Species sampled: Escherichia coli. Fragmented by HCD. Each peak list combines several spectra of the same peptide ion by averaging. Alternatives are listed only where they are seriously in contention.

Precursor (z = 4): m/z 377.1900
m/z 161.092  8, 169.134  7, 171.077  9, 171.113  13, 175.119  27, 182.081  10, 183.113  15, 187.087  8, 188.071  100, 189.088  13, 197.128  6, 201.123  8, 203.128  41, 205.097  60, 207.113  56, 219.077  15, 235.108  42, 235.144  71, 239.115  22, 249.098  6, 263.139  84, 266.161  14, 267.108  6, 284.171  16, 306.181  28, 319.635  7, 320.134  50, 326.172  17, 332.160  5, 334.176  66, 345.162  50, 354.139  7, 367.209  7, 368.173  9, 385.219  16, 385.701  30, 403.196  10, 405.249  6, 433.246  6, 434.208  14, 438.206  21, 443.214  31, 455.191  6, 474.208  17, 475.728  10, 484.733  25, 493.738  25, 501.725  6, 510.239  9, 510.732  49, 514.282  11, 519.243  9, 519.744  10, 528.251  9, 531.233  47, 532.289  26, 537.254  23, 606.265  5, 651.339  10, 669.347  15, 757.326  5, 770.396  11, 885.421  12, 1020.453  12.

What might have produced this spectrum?
VYAVSTDTHFTHK (prob. 99%)

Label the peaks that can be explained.
m/z 235.144: a2
m/z 263.139: b2
m/z 266.161: y2-18
m/z 284.171: y2
m/z 306.181: a3
m/z 326.172: y5-18(2+)
m/z 334.176: b3
m/z 354.139: int(DTH)
m/z 367.209: y3-18
m/z 385.219: y3
m/z 385.701: y6(2+)
m/z 405.249: a4
m/z 433.246: b4
m/z 434.208: y7-18(2+)
m/z 443.214: y7(2+)
m/z 455.191: int(TDTH)
m/z 484.733: y8-18(2+)
m/z 493.738: y8(2+)
m/z 514.282: y4-18
m/z 528.251: y9-18(2+)
m/z 532.289: y4
m/z 537.254: y9(2+)
m/z 651.339: y5-18
m/z 669.347: y5
m/z 770.396: y6
m/z 885.421: y7

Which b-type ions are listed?
b2, b3 and b4.